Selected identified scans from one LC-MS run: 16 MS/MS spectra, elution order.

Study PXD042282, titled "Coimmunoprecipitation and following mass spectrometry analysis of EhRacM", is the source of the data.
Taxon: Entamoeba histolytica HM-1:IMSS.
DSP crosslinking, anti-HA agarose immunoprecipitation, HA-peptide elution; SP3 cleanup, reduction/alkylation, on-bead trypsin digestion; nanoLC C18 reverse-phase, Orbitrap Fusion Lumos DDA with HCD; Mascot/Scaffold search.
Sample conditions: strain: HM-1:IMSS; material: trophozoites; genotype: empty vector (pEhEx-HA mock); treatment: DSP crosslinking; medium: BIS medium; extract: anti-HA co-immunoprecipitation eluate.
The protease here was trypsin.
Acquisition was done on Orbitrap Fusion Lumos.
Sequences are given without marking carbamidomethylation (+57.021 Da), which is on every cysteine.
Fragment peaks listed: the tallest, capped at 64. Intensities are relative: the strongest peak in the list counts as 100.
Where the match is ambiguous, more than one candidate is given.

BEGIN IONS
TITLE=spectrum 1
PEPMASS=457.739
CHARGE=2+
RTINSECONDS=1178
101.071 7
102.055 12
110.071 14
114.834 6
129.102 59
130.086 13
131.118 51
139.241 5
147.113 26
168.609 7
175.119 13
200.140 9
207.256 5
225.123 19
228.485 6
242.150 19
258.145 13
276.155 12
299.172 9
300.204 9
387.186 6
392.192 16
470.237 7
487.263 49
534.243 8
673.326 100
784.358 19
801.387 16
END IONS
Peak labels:
175.119 → y1
487.263 → y4
673.326 → y6
801.387 → y7
242.150 → b2
299.172 → b3
470.237 → y4-NH3
784.358 → y7-NH3
392.192 → y7-H2O^2+
225.123 → b2-NH3
101.071 → imm(Q)
102.055 → imm(E)
Rank 1: LQGEPTNR, probability 99%
Formula: C37H63N13O14; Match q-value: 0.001; From protein: Papain family cysteine protease domain containing protein (EHI_050800, C4LTV0); Protein positions: 296-303; Species: Entamoeba histolytica

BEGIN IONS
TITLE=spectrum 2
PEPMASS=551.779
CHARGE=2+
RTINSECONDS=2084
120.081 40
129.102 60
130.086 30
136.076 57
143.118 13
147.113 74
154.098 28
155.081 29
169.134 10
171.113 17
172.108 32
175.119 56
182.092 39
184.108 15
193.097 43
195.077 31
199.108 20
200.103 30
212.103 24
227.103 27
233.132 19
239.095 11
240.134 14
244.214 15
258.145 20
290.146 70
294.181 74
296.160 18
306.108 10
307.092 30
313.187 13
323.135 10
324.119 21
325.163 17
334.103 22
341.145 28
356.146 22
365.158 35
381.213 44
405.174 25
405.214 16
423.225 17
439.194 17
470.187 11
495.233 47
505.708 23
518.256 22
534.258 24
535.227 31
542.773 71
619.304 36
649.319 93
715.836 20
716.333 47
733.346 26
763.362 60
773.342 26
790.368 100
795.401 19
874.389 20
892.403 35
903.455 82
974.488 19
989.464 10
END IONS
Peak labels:
175.119 → y1
290.146 → y2
405.174 → y3
518.256 → y4
619.304 → y5
733.346 → y6
790.368 → y7
903.455 → y8
974.488 → y9
200.103 → b2
313.187 → b3
773.342 → y7-NH3
182.092 → b2-H2O
296.160 → b3-NH3
795.401 → b8-H2O
172.108 → a2
542.773 → precursor-H2O^2+
Rank 1: QALGNTIDDR, probability 99%
Formula: C44H75N15O18; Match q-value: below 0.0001; From protein: Uncharacterized protein (EHI_007490, C4LYC1); Protein positions: 46-55; Species: Entamoeba histolytica
Likely interfering peptide: NPENPEEFK/2 at m/z 552.25, with y1 147.113, b2 212.103, y2 294.181, b3 341.145, y3 423.225, y5 649.319, y6 763.362, y7 892.403

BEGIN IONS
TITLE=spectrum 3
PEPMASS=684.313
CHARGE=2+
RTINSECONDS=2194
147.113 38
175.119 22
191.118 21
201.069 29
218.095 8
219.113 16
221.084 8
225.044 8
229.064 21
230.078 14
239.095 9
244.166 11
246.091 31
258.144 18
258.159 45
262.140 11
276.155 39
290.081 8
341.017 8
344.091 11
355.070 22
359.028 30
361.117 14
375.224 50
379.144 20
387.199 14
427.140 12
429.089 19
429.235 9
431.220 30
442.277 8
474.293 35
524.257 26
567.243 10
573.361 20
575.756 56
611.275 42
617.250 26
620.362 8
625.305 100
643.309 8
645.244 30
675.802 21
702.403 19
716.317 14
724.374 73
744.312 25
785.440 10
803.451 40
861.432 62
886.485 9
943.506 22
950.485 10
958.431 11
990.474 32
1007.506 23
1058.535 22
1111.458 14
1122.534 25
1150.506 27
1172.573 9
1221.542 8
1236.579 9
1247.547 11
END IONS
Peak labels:
147.113 → y1
276.155 → y2
375.224 → y3
474.293 → y4
573.361 → y5
702.403 → y6
803.451 → y7
950.485 → y8
1007.506 → y9
1122.534 → y10
1236.579 → y11
246.091 → b2
361.117 → b3
258.144 → y2-H2O
785.440 → y7-H2O
886.485 → y8-CH4SO
943.506 → y9-CH4SO
990.474 → y9-NH3
1058.535 → y10-CH4SO
1172.573 → y11-CH4SO
229.064 → b2-NH3
344.091 → b3-NH3
218.095 → a2
675.802 → precursor-NH3^2+
429.235 → int TEVV
Rank 1: MNDGM[Oxidation]TEVVVEK, probability 99%
Formula: C55H94N14O22S2; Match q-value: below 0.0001; From protein: Actophorin (ACTO, C4LVG4); Protein positions: 30-41; Species: Entamoeba histolytica

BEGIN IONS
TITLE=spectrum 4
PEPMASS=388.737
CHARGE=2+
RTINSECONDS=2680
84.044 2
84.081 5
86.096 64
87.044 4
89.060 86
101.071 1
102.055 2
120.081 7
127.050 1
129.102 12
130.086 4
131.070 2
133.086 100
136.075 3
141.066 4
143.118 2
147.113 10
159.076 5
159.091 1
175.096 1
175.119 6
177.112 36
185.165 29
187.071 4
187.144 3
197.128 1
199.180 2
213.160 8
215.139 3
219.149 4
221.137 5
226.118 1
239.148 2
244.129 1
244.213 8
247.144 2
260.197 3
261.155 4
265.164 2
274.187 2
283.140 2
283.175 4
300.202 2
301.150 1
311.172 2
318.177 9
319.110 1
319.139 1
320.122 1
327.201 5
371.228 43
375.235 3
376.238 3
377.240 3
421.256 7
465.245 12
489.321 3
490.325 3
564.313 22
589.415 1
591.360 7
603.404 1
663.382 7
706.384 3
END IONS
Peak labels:
147.113 → y1
261.155 → y2
318.177 → y3
465.245 → y4
564.313 → y5
663.382 → y6
213.160 → b2
129.102 → y1-H2O
130.086 → y1-NH3
244.129 → y2-NH3
301.150 → y3-NH3
185.165 → a2
319.139 → int FGN
84.081 → imm(K-NH3)
86.096 → imm(L/I)
120.081 → imm(F)
Rank 1: IVVFGNK, probability 99%
Formula: C37H61N9O9; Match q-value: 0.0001; From protein: PH domain containing protein (EHI_192960, B1N4D4); Protein positions: 329-335; Species: Entamoeba histolytica

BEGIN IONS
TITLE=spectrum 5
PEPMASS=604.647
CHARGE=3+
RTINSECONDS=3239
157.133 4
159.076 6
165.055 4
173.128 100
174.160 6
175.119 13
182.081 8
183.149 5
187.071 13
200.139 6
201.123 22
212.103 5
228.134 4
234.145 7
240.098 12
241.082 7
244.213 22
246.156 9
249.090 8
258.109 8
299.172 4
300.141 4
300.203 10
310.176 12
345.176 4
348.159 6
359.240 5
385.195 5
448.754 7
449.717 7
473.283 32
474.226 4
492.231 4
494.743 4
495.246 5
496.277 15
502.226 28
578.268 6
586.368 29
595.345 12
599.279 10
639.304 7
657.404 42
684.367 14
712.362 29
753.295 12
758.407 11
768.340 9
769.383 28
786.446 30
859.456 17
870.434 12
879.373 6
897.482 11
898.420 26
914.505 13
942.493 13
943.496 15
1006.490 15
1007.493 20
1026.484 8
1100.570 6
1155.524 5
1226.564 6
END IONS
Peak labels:
175.119 → y1
246.156 → y2
359.240 → y3
473.283 → y4
586.368 → y5
657.404 → y6
786.446 → y7
914.505 → y8
1100.570 → y10
502.226 → b4
599.279 → b5
300.141 → b5^2+
712.362 → b6
769.383 → b7
385.195 → b7^2+
898.420 → b8
449.717 → b8^2+
1026.484 → b9
1155.524 → b10
578.268 → b10^2+
1226.564 → b11
897.482 → y8-NH3
448.754 → y8-H2O^2+
684.367 → a6
870.434 → a8
159.076 → int GE-CO
187.071 → int GE
200.139 → int IN-CO
228.134 → int IN
240.098 → int EQ-H2O
258.109 → int EQ
299.172 → int AIN
Rank 1: DRTEPLGEQEAINIAR, probability 99%
Formula: C75H126N24O28; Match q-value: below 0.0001; From protein: Proteasome beta subunit, putative (EHI_174670, C4LZL2); Protein positions: 174-189; Species: Entamoeba histolytica
Likely interfering peptide: SIM[Oxidation]TYVSVYK/2 at m/z 603.81, with b2 201.123, y2 310.176, b3 348.159, y4 496.277, y5 595.345, y6 758.407, y7 859.456, y8 1006.490

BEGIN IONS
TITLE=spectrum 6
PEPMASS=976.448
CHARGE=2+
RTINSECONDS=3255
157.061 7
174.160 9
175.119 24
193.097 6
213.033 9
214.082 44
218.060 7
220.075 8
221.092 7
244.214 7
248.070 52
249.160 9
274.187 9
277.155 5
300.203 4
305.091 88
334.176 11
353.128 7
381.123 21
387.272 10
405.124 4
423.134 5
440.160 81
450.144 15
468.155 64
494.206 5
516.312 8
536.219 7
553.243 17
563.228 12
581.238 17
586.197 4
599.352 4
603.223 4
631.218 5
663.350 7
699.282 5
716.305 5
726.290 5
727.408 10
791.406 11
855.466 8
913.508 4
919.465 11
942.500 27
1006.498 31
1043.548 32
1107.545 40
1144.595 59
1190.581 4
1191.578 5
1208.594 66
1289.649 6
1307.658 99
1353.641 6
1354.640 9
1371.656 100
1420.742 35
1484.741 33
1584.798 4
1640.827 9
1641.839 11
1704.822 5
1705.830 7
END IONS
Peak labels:
175.119 → y1
274.187 → y2
387.272 → y3
516.312 → y4
663.350 → y5
791.406 → y6
919.465 → y7
1006.498 → y8
1107.545 → y9
1208.594 → y10
1371.656 → y11
1484.741 → y12
1704.822 → y14
248.070 → b2
305.091 → b3
468.155 → b4
581.238 → b5
599.352 → y5-CH4SO
727.408 → y6-CH4SO
855.466 → y7-CH4SO
942.500 → y8-CH4SO
1043.548 → y9-CH4SO
1144.595 → y10-CH4SO
1190.581 → y10-H2O
1307.658 → y11-CH4SO
1353.641 → y11-H2O
1354.640 → y11-NH3
1420.742 → y12-CH4SO
1640.827 → y14-CH4SO
450.144 → b4-H2O
563.228 → b5-H2O
726.290 → b6-H2O
220.075 → a2
440.160 → a4
553.243 → a5
193.097 → int GY-CO
218.060 → int CG
221.092 → int GY
249.160 → int YI-CO
277.155 → int YI
334.176 → int GYI
381.123 → int CGY
494.206 → int CGYI
1191.578 → y10-H2O iso1
1641.839 → y14-CH4SO iso1
1705.830 → y14 iso1
Rank 1: SCGYIYTTSQQM[Oxidation]ELVR, probability 99%
Formula: C82H130N22O29S2; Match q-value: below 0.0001; From protein: Actin, putative (EHI_048630, C4M2X6); Protein positions: 539-554; Species: Entamoeba histolytica

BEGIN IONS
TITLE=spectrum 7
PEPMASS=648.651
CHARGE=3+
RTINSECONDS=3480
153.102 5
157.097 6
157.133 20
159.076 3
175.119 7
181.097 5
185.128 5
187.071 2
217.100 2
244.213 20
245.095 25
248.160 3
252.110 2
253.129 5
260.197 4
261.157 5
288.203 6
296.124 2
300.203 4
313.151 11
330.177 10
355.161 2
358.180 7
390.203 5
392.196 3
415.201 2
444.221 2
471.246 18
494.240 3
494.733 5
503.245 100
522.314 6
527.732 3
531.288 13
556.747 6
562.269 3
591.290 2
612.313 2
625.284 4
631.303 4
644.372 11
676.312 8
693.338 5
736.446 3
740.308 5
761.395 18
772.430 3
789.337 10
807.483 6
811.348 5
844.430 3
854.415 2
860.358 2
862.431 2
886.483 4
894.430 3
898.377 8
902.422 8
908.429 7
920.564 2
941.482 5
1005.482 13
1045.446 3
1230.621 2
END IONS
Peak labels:
175.119 → y1
288.203 → y2
531.288 → y4
644.372 → y5
772.430 → y6
894.430 → y14^2+
157.097 → b2
1230.621 → y10-CH4SO
862.431 → y14-CH4SO^2+
Rank 1: GVLENHNFM[Oxidation]NQINELR, probability 90%
Formula: C82H130N26O27S; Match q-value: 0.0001; From protein: Uncharacterized protein (EHI_035730, B1N2Z1); Protein positions: 241-256; Species: Entamoeba histolytica

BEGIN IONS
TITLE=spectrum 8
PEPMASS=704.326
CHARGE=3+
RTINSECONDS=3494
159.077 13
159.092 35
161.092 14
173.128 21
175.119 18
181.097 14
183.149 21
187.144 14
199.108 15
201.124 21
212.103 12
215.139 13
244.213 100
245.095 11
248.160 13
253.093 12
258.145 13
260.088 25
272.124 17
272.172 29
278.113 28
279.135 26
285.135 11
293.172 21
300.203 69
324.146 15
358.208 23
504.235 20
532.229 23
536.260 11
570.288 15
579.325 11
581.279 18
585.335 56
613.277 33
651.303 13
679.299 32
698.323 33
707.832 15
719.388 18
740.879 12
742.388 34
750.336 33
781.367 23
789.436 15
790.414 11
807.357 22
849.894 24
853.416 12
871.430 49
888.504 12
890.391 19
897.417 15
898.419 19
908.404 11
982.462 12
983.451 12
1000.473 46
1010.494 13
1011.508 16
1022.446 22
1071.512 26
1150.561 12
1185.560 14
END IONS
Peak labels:
579.325 → y4
742.388 → y5
871.430 → y6
1000.473 → y7
1071.512 → y8
536.260 → y8^2+
1185.560 → y9
707.832 → y12^2+
781.367 → y13^2+
849.894 → y14^2+
258.145 → y2-H2O
853.416 → y6-H2O
982.462 → y7-H2O
983.451 → y7-NH3
532.229 → b4-H2O
679.299 → b5-H2O
750.336 → b6-H2O
807.357 → b7-H2O
908.404 → b8-H2O
1022.446 → b9-H2O
199.108 → a2
698.323 → precursor-H2O^3+
159.092 → imm(W)
Rank 1: EPWHFAGTNAEEYRFEK, probability 99%
Formula: C97H131N25O29; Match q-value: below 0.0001; From protein: Cleavage and polyadenylation specificity factor subunit, putative (EHI_106110, C4M386); Protein positions: 1073-1089; Species: Entamoeba histolytica

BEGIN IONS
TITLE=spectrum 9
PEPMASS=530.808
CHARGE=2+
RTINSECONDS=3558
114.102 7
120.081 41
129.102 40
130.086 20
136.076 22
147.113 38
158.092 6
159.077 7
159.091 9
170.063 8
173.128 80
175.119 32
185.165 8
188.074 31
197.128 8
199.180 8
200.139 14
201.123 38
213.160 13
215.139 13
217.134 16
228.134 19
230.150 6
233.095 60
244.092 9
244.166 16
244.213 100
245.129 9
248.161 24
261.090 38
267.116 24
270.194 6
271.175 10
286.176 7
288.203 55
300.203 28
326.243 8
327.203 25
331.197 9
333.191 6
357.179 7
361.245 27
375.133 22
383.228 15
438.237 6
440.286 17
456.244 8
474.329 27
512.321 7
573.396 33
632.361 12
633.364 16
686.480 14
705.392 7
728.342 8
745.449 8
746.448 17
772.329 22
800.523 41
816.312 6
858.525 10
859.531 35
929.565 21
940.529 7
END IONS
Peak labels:
147.113 → y1
248.161 → y2
361.245 → y3
474.329 → y4
573.396 → y5
686.480 → y6
800.523 → y7
929.565 → y8
261.090 → b2
375.133 → b3
129.102 → y1-H2O
130.086 → y1-NH3
230.150 → y2-H2O
233.095 → a2
326.243 → int IVI
327.203 → int NIV
357.179 → int ENI
440.286 → int NIVI
456.244 → int ENIV
Rank 1: MENIVILTK, probability 99%
Formula: C47H85N11O14S; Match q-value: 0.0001; From protein: F-BAR domain-containing protein (EHI_105210, C4M126); Protein positions: 18-26; Species: Entamoeba histolytica

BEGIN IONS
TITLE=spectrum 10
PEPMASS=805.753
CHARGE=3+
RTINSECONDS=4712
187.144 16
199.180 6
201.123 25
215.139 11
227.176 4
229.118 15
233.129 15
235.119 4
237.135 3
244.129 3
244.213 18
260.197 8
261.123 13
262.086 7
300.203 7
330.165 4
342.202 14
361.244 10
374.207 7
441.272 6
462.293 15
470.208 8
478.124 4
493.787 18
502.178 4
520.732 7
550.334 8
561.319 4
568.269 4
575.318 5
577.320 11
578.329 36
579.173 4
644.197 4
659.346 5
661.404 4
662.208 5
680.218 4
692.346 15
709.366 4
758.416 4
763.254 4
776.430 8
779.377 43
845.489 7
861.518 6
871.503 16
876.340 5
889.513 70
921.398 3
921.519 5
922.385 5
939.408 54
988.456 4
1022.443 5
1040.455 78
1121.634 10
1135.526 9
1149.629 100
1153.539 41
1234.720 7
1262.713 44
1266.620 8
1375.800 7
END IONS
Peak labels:
260.197 → y2
361.244 → y3
462.293 → y4
577.320 → y5
692.346 → y6
779.377 → y7
939.408 → y8
470.208 → y8^2+
1040.455 → y9
520.732 → y9^2+
1153.539 → y10
1266.620 → y11
229.118 → b2
342.202 → b3
441.272 → b4
578.329 → b5
776.430 → b7
889.513 → b8
493.787 → b9^2+
1149.629 → b10
575.318 → b10^2+
1262.713 → b11
1375.800 → b12
921.398 → y8-H2O
922.385 → y8-NH3
1022.443 → y9-H2O
1135.526 → y10-H2O
568.269 → y10-H2O^2+
758.416 → b7-H2O
871.503 → b8-H2O
201.123 → a2
550.334 → a5
861.518 → a8
1121.634 → a10
1234.720 → a11
187.144 → int TL-CO
199.180 → int II-CO
215.139 → int TL
227.176 → int II
233.129 → int PY-CO
235.119 → int HP
237.135 → int VH
261.123 → int PY
262.086 → int TC
374.207 → int LPY
478.124 → int CSDD
Rank 1: DIIVHPTLPYILTCSDDTTIK, probability 99%
Formula: C108H175N25O35S; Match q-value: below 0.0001; From protein: Coatomer subunit beta' (EHI_004590, A0A8U0WQ02); Protein positions: 103-123; Species: Entamoeba histolytica

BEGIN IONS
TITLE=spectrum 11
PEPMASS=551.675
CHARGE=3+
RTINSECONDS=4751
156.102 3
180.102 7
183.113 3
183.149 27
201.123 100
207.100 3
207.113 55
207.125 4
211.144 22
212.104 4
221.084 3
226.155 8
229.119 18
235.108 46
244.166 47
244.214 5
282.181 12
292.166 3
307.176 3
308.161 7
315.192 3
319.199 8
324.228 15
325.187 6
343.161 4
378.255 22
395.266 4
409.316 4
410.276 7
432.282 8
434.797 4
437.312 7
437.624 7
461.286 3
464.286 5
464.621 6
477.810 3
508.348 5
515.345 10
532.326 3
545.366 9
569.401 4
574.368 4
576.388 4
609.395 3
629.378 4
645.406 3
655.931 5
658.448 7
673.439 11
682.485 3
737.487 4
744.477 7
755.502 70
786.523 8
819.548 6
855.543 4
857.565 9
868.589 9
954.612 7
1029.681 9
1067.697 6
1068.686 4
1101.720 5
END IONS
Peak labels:
244.166 → y2
569.401 → y5
682.485 → y6
819.548 → y7
410.276 → y7^2+
1029.681 → y9
515.345 → y9^2+
655.931 → y12^2+
437.624 → y12^3+
229.119 → b2
343.161 → b3
226.155 → y2-H2O
201.123 → a2
282.181 → int PIA
325.187 → int INP
395.266 → int IAPI
461.286 → int PIHI
574.368 → int PIHIL
629.378 → int PIAPIH
673.439 → int PIHILV
Rank 1: DINPIAPIHILVIPK, probability 99%
Formula: C79H133N19O19; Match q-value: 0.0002; From protein: Histidine triad nucleotide-binding protein (EHI_093910, C4LYI2); Protein positions: 31-45; Species: Entamoeba histolytica
Likely interfering peptide: SFIPLLIATK/2 at m/z 551.85, with b2 235.108, y3 319.199, y4 432.282, y5 545.366, y6 658.448, y7 755.502, y8 868.589

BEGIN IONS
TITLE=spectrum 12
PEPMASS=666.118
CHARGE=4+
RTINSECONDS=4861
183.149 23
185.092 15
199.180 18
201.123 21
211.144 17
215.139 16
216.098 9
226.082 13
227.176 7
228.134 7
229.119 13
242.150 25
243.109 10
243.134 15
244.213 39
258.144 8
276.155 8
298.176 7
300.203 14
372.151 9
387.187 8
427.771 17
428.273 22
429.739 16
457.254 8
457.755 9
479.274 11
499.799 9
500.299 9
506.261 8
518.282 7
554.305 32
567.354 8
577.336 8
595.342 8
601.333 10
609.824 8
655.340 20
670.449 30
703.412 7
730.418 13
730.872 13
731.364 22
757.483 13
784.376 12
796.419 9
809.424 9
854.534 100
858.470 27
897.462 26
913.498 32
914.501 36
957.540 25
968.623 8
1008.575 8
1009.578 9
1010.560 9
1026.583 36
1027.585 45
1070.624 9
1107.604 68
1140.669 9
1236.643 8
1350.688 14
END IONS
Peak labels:
276.155 → y2
518.282 → y4
655.340 → y5
784.376 → y6
897.462 → y7
1010.560 → y8
1107.604 → y9
554.305 → y9^2+
1236.643 → y10
1350.688 → y11
796.419 → y13^2+
229.119 → b2
567.354 → b5
730.418 → b6
858.470 → b7
429.739 → b7^2+
957.540 → b8
479.274 → b8^2+
1070.624 → b9
258.144 → y2-H2O
387.187 → y3-H2O
609.824 → y10-H2O^2+
730.872 → y12-H2O^2+
731.364 → y12-NH3^2+
201.123 → a2
372.151 → int QNE
601.333 → int PIYQV
703.412 → int PILEHI
Rank 1: IDKPIYQVLLQNEPILEHIEEK, probability 99%
Formula: C122H197N29O37; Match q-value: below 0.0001; From protein: Uncharacterized protein (EHI_143620, C4M808); Protein positions: 8-29; Species: Entamoeba histolytica
Likely interfering peptide: IETKPLSSGIIPSPLSLLK/3 at m/z 665.07, with b2 243.134, y6 670.449, y7 757.483, y8 854.534, b9 913.498, b10 1026.583

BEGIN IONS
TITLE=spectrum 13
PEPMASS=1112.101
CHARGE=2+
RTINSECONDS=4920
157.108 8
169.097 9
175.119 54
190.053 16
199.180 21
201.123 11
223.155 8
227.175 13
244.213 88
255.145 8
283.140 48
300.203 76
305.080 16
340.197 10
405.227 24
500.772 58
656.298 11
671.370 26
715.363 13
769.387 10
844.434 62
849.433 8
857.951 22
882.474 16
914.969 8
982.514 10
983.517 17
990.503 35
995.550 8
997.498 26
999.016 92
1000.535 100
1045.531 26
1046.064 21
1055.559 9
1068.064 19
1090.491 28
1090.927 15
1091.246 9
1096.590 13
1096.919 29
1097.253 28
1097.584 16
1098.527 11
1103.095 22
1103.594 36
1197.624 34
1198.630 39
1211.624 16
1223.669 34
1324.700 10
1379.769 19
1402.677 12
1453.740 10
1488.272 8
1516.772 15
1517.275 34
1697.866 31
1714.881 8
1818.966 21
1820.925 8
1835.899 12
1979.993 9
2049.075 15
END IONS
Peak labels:
175.119 → y1
405.227 → y3
844.434 → y8
1000.535 → y9
671.370 → y12^2+
1714.881 → y15
857.951 → y15^2+
914.969 → y16^2+
999.016 → y18^2+
1055.559 → y19^2+
227.175 → b2
882.474 → b8
995.550 → b9
1223.669 → b11
1379.769 → b12
1818.966 → b17
2049.075 → b19
157.108 → y1-H2O
983.517 → y9-NH3
1098.527 → y10-NH3
1211.624 → y11-NH3
1324.700 → y12-NH3
1453.740 → y13-NH3
1697.866 → y15-NH3
849.433 → y15-NH3^2+
1979.993 → y18-NH3
990.503 → y18-NH3^2+
199.180 → a2
1103.095 → precursor-H2O^2+
1103.594 → precursor-NH3^2+
169.097 → int PA
283.140 → int PAN
715.363 → int PFEILD
Rank 1: ILPANPFEILDRPGVGEVMR, probability 99%
Formula: C100H163N27O28S; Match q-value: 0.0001

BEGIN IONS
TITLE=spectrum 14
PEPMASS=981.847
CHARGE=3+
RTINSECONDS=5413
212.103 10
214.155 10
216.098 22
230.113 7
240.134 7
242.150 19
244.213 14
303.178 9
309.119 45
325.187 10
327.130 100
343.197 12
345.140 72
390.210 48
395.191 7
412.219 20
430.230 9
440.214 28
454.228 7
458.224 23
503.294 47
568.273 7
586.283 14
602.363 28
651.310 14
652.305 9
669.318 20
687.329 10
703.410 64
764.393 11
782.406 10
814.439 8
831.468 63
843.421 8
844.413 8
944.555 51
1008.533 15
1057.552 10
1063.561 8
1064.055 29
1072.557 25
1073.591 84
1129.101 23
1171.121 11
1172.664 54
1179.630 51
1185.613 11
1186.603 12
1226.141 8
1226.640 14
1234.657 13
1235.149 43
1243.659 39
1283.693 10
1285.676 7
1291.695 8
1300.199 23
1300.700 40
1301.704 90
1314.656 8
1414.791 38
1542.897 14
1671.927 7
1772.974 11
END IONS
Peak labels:
303.178 → y2
390.210 → y3
503.294 → y4
602.363 → y5
703.410 → y6
831.468 → y7
944.555 → y8
1073.591 → y9
1172.664 → y10
1301.704 → y11
1414.791 → y12
1542.897 → y13
1671.927 → y14
1772.974 → y15
1008.533 → y17^2+
1072.557 → y18^2+
1129.101 → y19^2+
1179.630 → y20^2+
1243.659 → y21^2+
1300.199 → y22^2+
345.140 → b3
458.224 → b4
586.283 → b5
687.329 → b6
814.439 → y7-NH3
1283.693 → y11-H2O
1063.561 → y18-H2O^2+
1064.055 → y18-NH3^2+
1171.121 → y20-NH3^2+
1234.657 → y21-H2O^2+
1235.149 → y21-NH3^2+
1291.695 → y22-NH3^2+
327.130 → b3-H2O
440.214 → b4-H2O
568.273 → b5-H2O
669.318 → b6-H2O
782.406 → b7-H2O
430.230 → a4
212.103 → int QT-H2O
214.155 → int QI-CO
216.098 → int SQ
230.113 → int QT
242.150 → int QI
325.187 → int IQT-H2O
343.197 → int IQT
1300.700 → y22^2+ iso1
Rank 1: ESQIQTIQNETEKIEVELQTVLSQR, probability 99%
Formula: C124H211N35O47; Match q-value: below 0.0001; From protein: Uncharacterized protein (EHI_155400, C4LW91); Protein positions: 129-153; Species: Entamoeba histolytica

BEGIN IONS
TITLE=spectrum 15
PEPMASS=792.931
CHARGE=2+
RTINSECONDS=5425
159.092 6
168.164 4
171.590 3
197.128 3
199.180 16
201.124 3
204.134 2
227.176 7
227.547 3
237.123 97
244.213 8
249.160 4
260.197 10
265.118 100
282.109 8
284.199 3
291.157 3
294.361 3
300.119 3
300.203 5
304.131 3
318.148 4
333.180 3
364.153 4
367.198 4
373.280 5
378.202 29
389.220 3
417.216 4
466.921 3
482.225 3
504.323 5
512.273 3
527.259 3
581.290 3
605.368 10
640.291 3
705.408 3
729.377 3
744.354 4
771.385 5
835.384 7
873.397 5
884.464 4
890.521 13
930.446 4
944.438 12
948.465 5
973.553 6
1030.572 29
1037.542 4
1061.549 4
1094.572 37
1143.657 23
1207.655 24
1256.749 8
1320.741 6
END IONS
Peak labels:
260.197 → y2
373.280 → y3
504.323 → y4
605.368 → y5
890.521 → y7
1037.542 → y8
1094.572 → y9
1207.655 → y10
1320.741 → y11
265.118 → b2
378.202 → b3
973.553 → y8-CH4SO
1030.572 → y9-CH4SO
1143.657 → y10-CH4SO
1256.749 → y11-CH4SO
237.123 → a2
199.180 → int IL-CO
227.176 → int IL
284.199 → int ILG
304.131 → int GM[Oxidation]V
318.148 → int LGM[Oxidation]
417.216 → int LGM[Oxidation]V
159.092 → imm(W)
Rank 1: TYILGM[Oxidation]VWTMILK, probability 99%
Formula: C75H121N15O18S2; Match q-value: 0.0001

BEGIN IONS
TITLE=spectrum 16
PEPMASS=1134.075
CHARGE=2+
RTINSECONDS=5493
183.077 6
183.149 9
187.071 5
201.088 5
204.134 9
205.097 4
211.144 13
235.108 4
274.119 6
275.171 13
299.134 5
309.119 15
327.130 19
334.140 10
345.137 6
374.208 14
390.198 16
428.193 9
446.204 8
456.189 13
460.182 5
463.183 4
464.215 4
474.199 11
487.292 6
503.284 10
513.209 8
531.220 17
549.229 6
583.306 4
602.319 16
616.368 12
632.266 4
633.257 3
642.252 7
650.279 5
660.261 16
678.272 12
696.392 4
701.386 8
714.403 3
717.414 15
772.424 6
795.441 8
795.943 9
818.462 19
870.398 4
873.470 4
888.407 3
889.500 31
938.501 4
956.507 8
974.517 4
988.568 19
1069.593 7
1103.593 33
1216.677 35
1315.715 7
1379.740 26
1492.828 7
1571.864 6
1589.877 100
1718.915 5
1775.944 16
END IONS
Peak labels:
204.134 → y2
275.171 → y3
390.198 → y4
503.284 → y5
616.368 → y6
717.414 → y7
818.462 → y8
889.500 → y9
988.568 → y10
1103.593 → y11
1216.677 → y12
1379.740 → y13
1492.828 → y14
1589.877 → y15
795.441 → y15^2+
1718.915 → y16
1775.944 → y17
201.088 → b2
345.137 → b4
549.229 → b6
678.272 → b7
888.407 → b9
1571.864 → y15-H2O
183.077 → b2-H2O
327.130 → b4-H2O
474.199 → b5-H2O
531.220 → b6-H2O
660.261 → b7-H2O
870.398 → b9-H2O
650.279 → a7
183.149 → int PL-CO
187.071 → int GE
205.097 → int FG
211.144 → int PL
235.108 → int SF
334.140 → int FGE
374.208 → int PLY
487.292 → int PLYL
602.319 → int PLYLD
701.386 → int PLYLDV
795.943 → y15^2+ iso1
Rank 1: EAGSFGEPLYLDVATTLLDAGK, probability 99%
Formula: C102H159N23O35; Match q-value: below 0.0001; From protein: pyruvate dehydrogenase (NADP(+)) (EHI_051060, C4LTX6); Protein positions: 328-349; Species: Entamoeba histolytica